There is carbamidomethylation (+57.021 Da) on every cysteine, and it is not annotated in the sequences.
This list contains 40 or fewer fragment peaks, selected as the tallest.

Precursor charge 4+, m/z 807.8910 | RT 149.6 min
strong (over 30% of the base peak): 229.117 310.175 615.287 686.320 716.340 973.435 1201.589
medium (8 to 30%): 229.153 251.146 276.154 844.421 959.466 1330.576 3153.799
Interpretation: HISNYATADIEDIVENEIIEDKPIDDEK - 0.90
Molecular formula: C139H218N34O54
Calculated monoisotopic mass: 3227.5358 Da
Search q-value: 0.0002
Source protein: Eukaryotic translation initiation factor 3 subunit A (PBANKA_1428700, A0A509AUK4)
Species: Plasmodium berghei
Precursor neutral mass: 3227.535 Da
Residues whose order the peaks leave open: H1-I2, S3-Y5, T7-D9, I10-D12, I13-I18, I19-E20, D21-K22, P23-D26, E27-K28
What each peak is: 229.12 (int(DI)); 251.15 (b2); 276.15 (y2); 615.29 (b5); 686.32 (b6); 716.34 (y6); 959.47 (y8); 973.44 (b9); 1201.59 (y10); 1330.58 (b12)

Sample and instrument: The digest was prepared with trypsin. Acquisition was done on Q Exactive Plus.